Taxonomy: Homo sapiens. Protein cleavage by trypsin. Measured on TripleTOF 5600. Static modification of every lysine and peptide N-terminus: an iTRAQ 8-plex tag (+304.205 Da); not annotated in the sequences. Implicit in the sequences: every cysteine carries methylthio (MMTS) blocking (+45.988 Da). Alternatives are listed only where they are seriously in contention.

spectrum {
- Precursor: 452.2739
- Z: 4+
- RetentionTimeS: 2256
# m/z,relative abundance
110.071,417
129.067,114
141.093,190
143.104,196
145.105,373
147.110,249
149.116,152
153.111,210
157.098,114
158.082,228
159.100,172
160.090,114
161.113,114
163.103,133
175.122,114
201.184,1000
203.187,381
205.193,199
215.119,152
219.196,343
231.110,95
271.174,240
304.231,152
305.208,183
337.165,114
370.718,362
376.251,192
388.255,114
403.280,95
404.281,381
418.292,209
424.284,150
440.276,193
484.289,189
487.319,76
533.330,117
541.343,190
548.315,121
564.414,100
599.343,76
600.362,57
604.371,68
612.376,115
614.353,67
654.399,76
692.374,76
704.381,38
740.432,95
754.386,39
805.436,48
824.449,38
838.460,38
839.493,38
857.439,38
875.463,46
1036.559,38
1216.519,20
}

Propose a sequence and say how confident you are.
VHAQVQQFLK, confident, 98%

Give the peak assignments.
110.071 imm(H), 404.281 b1, 370.718 b4++, 271.174 b2++, 541.343 b2, 484.289 b6++, 548.315 b7++, 612.376 b3, 740.432 b4, 839.493 b5

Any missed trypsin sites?
None were missed.